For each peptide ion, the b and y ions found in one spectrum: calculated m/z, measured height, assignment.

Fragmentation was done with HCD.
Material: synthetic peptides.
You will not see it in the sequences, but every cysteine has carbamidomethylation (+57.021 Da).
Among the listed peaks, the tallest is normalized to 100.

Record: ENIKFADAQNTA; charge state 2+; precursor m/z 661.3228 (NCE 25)
191.10;32.8 [y2]
244.09;24.0 [b2]
305.15;20.2 [y3]
357.18;16.4 [b3]
485.27;6.1 [b4]
509.25;16.5 [b9(2+)]
566.28;24.8 [b10(2+)]
616.80;100.0 [b11(2+)]
632.34;9.9 [b5]
703.38;18.4 [b6]
818.40;19.3 [b7]
837.37;6.7 [y8]
889.44;25.0 [b8]
965.47;15.8 [y9]
1017.50;60.6 [b9]
1131.54;34.8 [b10]

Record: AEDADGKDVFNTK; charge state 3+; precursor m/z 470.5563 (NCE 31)
147.11;33.0 [y1]
201.09;35.4 [b2]
248.16;12.3 [y2]
316.11;8.1 [b3]
362.20;9.2 [y3]
454.75;23.1 [y8(2+)]
509.27;18.1 [y4]
512.26;24.8 [y9(2+)]
547.78;22.2 [y10(2+)]
605.29;100.0 [y11(2+)]
608.34;10.6 [y5]
669.81;32.7 [y12(2+)]
723.37;27.6 [y6]
908.48;9.7 [y8]
1023.51;5.0 [y9]

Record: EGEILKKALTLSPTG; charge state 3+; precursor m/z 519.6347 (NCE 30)
177.09;50.5 [y2]
187.07;32.4 [b2]
274.14;100.0 [y3]
316.11;92.4 [b3]
335.69;4.4 [b6(2+)]
361.17;9.1 [y4]
429.20;36.3 [b4]
435.26;10.0 [b8(2+)]
491.80;6.7 [b9(2+)]
542.28;18.9 [b5]
598.87;9.9 [b11(2+)]
642.38;91.1 [b12(2+)]
670.38;6.7 [b6]
690.91;14.4 [b13(2+)]
741.43;18.0 [b14(2+)]
798.47;3.9 [b7]
869.51;7.2 [b8]
982.59;3.9 [b9]

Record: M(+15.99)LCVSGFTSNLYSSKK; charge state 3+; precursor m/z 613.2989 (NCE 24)
147.11;3.5 [y1]
261.13;19.6 [b2]
275.21;0.9 [y2]
362.24;1.8 [y3]
363.21;0.9 [y6(2+)]
420.23;2.0 [y7(2+)]
421.16;13.1 [b3]
449.27;5.9 [y4]
463.75;4.9 [y8(2+)]
514.27;7.9 [y9(2+)]
520.23;4.4 [b4]
587.81;2.0 [y10(2+)]
612.34;20.2 [y5]
616.32;15.1 [y11(2+)]
659.84;37.8 [y12(2+)]
664.28;3.4 [b6]
709.37;35.5 [y13(2+)]
725.42;5.8 [y6]
789.39;100.0 [y14(2+)]
811.35;5.6 [b7]
839.46;6.4 [y7]
845.93;11.4 [y15(2+)]
912.40;1.4 [b8]
926.49;8.1 [y8]
1027.54;4.9 [y9]
1113.47;1.3 [b10]
1174.61;0.6 [y10]
1231.63;1.3 [y11]
1318.66;2.9 [y12]

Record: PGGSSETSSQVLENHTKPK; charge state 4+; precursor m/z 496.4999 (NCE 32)
147.11;11.8 [y1]
155.08;12.2 [b2]
212.10;16.6 [b3]
244.17;100.0 [y2]
299.14;31.7 [b4]
305.69;5.8 [y5(2+)]
322.85;2.0 [y8(3+)]
355.87;1.4 [y9(3+)]
362.71;15.6 [y6(2+)]
372.26;15.8 [y3]
386.17;41.5 [b5]
398.56;1.4 [y10(3+)]
427.23;18.8 [y7(2+)]
427.57;3.5 [y11(3+)]
456.58;1.4 [y12(3+)]
473.31;19.9 [y4]
483.77;83.0 [y8(2+)]
515.21;70.8 [b6]
533.31;97.4 [y9(2+)]
597.34;32.0 [y10(2+)]
610.37;9.6 [y5]
616.26;19.2 [b7]
640.85;76.7 [y11(2+)]
684.37;56.8 [y12(2+)]
703.29;6.1 [b8]
724.41;19.6 [y6]
734.89;14.6 [y13(2+)]
853.45;23.7 [y7]
918.38;3.7 [b10]
966.54;31.3 [y8]
1065.61;11.5 [y9]

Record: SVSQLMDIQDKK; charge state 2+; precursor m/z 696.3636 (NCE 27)
147.11;6.9 [y1]
187.11;32.7 [b2]
274.14;6.7 [b3]
275.21;20.0 [y2]
390.23;7.6 [y3]
402.20;10.0 [b4]
495.77;2.6 [y8(2+)]
515.28;11.6 [b5]
518.29;8.3 [y4]
559.80;7.7 [y9(2+)]
603.31;100.0 [y10(2+)]
631.38;15.1 [y5]
646.32;2.3 [b6]
652.85;4.4 [y11(2+)]
746.40;24.1 [y6]
761.35;4.4 [b7]
874.43;2.6 [b8]
877.44;50.6 [y7]
990.53;37.2 [y8]
1002.49;1.7 [b9]
1117.52;3.2 [b10]
1118.59;7.0 [y9]
1205.62;33.9 [y10]
1245.61;1.1 [b11]

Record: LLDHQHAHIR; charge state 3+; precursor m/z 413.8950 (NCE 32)
175.12;44.1 [y1]
213.13;9.3 [y3(2+)]
227.18;8.5 [b2]
240.13;3.3 [b4(2+)]
248.65;6.8 [y4(2+)]
288.20;21.4 [y2]
317.18;7.6 [y5(2+)]
342.20;1.7 [b3]
372.69;23.3 [b6(2+)]
381.21;6.2 [y6(2+)]
425.26;41.9 [y3]
449.74;81.7 [y7(2+)]
479.26;5.8 [b4]
496.30;65.4 [y4]
507.25;53.8 [y8(2+)]
563.80;48.6 [y9(2+)]
607.32;1.5 [b5]
633.36;100.0 [y5]
744.38;14.7 [b6]
761.42;60.3 [y6]
898.48;3.9 [y7]
952.47;2.4 [b8]

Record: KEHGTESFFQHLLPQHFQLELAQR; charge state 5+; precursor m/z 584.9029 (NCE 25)
175.12;6.4 [y1]
187.61;1.8 [y3(2+)]
198.11;6.6 [b3(2+)]
226.62;3.9 [b4(2+)]
244.15;7.0 [y4(2+)]
258.14;2.1 [b2]
277.14;22.0 [b5(2+)]
303.18;14.5 [y2]
341.66;34.0 [b6(2+)]
365.22;2.4 [y6(2+)]
374.21;43.8 [y3]
385.18;14.5 [b7(2+)]
395.20;12.9 [b3]
429.25;3.4 [y7(2+)]
443.54;44.2 [b11(3+)]
452.23;4.3 [b4]
456.25;4.8 [y11(3+)]
458.71;13.8 [b8(2+)]
481.23;44.2 [b12(3+)]
487.30;43.8 [y4]
502.78;16.1 [y8(2+)]
518.93;14.5 [b13(3+)]
532.25;8.7 [b9(2+)]
553.27;5.3 [b5]
571.31;19.7 [y9(2+)]
577.32;27.1 [y14(3+)]
593.97;2.3 [b15(3+)]
596.28;20.2 [b10(2+)]
616.34;28.6 [y5]
635.34;3.7 [y10(2+)]
639.65;13.9 [b16(3+)]
664.80;36.1 [b11(2+)]
669.03;26.3 [y16(3+)]
682.32;5.6 [b6]
683.86;100.0 [y11(2+)]
688.67;4.9 [b17(3+)]
718.05;19.7 [y17(3+)]
721.35;14.1 [b12(2+)]
729.43;26.3 [y6]
731.36;17.9 [b18(3+)]
740.41;57.2 [y12(2+)]
747.06;53.9 [y18(3+)]
769.06;8.5 [b19(3+)]
777.89;9.5 [b13(2+)]
790.08;23.1 [y19(3+)]
796.95;21.3 [y13(2+)]
812.07;14.1 [b20(3+)]
823.76;3.4 [y20(3+)]
842.77;2.8 [y21(3+)]
849.76;2.4 [b21(3+)]
857.48;16.1 [y7]
865.48;10.4 [y14(2+)]
873.44;2.8 [b22(3+)]
890.44;10.2 [b15(2+)]
916.42;2.7 [b8]
1004.55;7.5 [y8]
1063.48;2.4 [b9]
1141.61;2.8 [y9]